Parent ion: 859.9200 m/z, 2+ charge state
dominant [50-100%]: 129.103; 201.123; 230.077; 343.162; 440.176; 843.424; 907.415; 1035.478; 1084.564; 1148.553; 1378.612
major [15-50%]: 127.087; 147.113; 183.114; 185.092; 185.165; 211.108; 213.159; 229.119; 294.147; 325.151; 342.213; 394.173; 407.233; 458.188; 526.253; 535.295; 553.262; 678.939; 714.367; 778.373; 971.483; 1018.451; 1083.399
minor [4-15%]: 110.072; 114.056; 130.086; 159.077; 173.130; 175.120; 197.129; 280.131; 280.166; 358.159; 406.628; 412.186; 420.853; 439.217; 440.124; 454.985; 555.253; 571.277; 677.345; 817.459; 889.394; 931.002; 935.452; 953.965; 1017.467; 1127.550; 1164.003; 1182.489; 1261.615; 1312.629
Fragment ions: y1+ 147.113, y2+ 294.147, y3+ 407.233, y4+ 535.295, y6+ 778.373, y7+ 907.415, y8+ 1035.478, y9+ 1148.553, b2+ 229.119, b3+ 343.162, b4+ 458.188, b5+ 571.277, y1-H2O+ 129.103, y1-NH3+ 130.086, y7-CH4SO+ 843.424, y7-H2O+ 889.394, y8-CH4SO+ 971.483, y8-H2O+ 1017.467, y8-NH3+ 1018.451, y9-CH4SO+ 1084.564, b2-H2O+ 211.108, b3-H2O+ 325.151, b4-H2O+ 440.176, b5-H2O+ 553.262, a2+ 201.123, int. ND 230.077
First choice: EVNDLLQENEQLM[Oxidation]K (confidence 0.99)
Calculated monoisotopic mass: 1717.8193 Da
Observed mass: 1717.825 Da

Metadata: The sample was sourced from Homo sapiens. Conditions of this sample: strain: HEK293T; material: cells; method: Q Exactive, data-dependent MS/MS. Cleaved with trypsin. Note that fragmentation was by HCD.